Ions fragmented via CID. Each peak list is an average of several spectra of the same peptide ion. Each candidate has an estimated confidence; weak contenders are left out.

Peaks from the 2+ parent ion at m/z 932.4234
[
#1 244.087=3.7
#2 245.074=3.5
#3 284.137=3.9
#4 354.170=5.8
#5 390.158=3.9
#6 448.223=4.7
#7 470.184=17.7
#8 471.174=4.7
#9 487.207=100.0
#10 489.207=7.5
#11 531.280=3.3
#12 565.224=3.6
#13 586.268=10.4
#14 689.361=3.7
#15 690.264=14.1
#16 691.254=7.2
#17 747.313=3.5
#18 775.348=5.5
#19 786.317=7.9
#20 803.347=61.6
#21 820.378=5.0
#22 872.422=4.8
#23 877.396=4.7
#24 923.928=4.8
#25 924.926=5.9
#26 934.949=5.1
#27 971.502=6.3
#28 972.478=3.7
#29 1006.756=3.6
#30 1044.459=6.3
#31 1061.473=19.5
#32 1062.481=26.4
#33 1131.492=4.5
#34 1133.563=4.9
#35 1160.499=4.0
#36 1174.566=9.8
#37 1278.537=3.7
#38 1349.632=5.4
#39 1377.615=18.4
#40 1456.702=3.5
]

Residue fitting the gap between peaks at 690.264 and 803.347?
The match is leucine or isoleucine (L/I): gap 113.083, residue mass 113.084.

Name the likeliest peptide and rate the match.
#1 DEYPGQLPSGSFVPQQD, probability 99%

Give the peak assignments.
244.087 y2-H2O; 245.074 b2; 354.170 internal PQQ; 390.158 y3; 470.184 y4-NH3; 487.207 y4; 586.268 y5; 690.264 b6; 775.348 a7; 786.317 b7-NH3; 803.347 b7; 820.378 y7; 877.396 y8; 1044.459 b10; 1061.473 y10; 1131.492 b11; 1174.566 y11; 1278.537 b12; 1349.632 a13; 1377.615 b13; 1456.702 y14

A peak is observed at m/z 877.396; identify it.
m/z 877.396 corresponds to y8, i.e. the last 8 residues (GSFVPQQD), charge 1+.

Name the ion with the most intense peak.
The ion y4 accounts for m/z 487.207: the last 4 residues (PQQD), charge 1+.

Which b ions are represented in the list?
b2, b6, b7, b10, b11, b12 and b13.